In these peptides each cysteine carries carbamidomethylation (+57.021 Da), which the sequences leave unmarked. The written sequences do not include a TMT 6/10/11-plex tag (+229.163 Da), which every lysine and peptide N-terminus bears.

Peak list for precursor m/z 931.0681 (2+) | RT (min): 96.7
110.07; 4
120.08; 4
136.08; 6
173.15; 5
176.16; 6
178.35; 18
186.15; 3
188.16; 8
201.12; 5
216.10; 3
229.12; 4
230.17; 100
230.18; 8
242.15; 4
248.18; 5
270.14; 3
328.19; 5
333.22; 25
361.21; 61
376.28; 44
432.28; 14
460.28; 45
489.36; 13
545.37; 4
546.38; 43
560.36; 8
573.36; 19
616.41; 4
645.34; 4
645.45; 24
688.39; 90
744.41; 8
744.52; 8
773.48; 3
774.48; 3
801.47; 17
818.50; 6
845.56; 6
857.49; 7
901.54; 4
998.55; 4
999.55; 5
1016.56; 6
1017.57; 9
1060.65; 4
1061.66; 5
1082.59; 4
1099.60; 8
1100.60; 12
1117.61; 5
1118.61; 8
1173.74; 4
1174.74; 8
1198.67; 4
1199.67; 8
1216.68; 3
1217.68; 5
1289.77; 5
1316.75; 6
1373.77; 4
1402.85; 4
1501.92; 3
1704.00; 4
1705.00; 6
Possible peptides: {"MVLDLQSTVVGLK": "probable"}
Mods: only the fixed ones
Calculated mass: 1860.1160 Da
Share of listed intensity explained: 74%
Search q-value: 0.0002
Source protein: EMILIN-2 (Emilin2, Q8K482)
Position in protein: 200-212
Organism: Mus musculus
Stretches of unproven order: Q6-S7
Identified fragments: 201.12 internal-TV, 216.10 internal-QS, 229.12 internal-LD, 230.17 tag ion, 242.15 internal-LQ, 328.19 internal-VLD, 333.22 a1+, 361.21 b1+, 376.28 y1+, 432.28 a2+, 460.28 b2+, 489.36 y2+, 545.37 a3+, 546.38 y3+, 573.36 b3+, 645.45 y4+, 688.39 b4+, 744.52 y5+, 773.48 a5+, 801.47 b5+, 845.56 y6+, 998.55 b7-H2O+, 1016.56 b7+, 1060.65 y8+, 1061.66 y8+ isotope, 1099.60 b8-H2O+, 1117.61 b8+, 1173.74 y9+, 1198.67 b9-H2O+, 1216.68 b9+

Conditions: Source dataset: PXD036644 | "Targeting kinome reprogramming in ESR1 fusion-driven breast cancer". The study covers Homo sapiens and Mus musculus. Sample details: material: patient-derived xenograft tumor; clinical group: ER-positive breast cancer; fraction: 04. Proteolytic enzyme: trypsin. Instrument = LTQ Orbitrap; fragmentation = HCD.